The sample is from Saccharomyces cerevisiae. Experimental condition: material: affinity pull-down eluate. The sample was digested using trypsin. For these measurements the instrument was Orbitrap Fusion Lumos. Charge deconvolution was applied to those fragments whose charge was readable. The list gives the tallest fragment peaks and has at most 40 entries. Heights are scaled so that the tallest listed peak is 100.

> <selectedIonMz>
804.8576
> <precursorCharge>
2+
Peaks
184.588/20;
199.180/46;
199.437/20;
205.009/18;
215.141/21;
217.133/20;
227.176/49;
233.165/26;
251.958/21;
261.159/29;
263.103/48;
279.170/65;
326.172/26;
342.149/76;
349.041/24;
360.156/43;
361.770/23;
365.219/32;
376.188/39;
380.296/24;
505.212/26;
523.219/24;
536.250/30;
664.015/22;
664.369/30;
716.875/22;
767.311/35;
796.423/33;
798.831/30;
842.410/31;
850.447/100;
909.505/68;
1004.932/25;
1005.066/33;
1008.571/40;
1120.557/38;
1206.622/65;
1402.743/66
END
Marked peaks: {"261.159": "y2-H2O", "263.103": "b2", "279.170": "y2", "505.212": "b4-H2O", "523.219": "b4", "767.311": "b6", "842.410": "y7"}
Call: FDYPPM[Oxidation]PFDGFLF
Probability: 75%
Also possible: something unlisted, 25%
Observed mass: 1607.701 Da